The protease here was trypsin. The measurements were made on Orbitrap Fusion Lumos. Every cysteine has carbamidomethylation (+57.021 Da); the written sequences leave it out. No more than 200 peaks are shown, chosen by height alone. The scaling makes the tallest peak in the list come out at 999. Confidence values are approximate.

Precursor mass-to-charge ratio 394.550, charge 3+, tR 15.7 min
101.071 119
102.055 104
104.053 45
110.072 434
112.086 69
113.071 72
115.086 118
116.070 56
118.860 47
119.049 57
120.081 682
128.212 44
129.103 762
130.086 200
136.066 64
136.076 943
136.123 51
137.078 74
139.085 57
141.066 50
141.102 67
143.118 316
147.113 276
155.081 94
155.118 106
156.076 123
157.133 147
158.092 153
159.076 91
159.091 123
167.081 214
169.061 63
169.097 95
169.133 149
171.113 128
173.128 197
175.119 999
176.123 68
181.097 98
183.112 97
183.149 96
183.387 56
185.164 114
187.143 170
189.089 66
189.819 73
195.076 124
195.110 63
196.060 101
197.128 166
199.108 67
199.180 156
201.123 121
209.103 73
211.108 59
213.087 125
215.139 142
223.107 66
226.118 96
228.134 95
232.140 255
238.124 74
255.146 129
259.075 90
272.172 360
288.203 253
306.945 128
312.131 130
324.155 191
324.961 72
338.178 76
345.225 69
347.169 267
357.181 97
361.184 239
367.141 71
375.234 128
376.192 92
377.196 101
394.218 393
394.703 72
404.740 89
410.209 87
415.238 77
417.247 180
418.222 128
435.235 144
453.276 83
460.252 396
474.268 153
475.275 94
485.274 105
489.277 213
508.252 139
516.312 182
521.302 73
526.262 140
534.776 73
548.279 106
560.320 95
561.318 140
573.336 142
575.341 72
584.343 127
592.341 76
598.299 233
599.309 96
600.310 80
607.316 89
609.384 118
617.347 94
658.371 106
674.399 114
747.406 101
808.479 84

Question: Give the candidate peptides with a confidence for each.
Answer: KIGGEVYYPR (confidence 99%)

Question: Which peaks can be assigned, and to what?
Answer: 175.119 y(1), 272.172 y(2), 435.235 y(3), 598.299 y(4), 485.274 b(5), 584.343 b(6), 747.406 b(7), 158.092 y(1)-NH3, 255.146 y(2)-NH3, 141.102 b(3)-H2O++, 228.134 int IGG, 102.055 immonium E, 112.086 immonium R-NH3, 136.076 immonium Y, 137.078 immonium Y M+1, 176.123 y(1) M+1

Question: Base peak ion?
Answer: m/z 175.119, ion y(1), the last residue (R), charge 1+.

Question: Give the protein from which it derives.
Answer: tRNA N6-adenosine threonylcarbamoyltransferase (tsaD, A5F9E8), residues 285 to 294.

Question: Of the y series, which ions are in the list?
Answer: y1, y2, y3 and y4.

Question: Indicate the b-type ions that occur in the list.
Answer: b5, b6 and b7.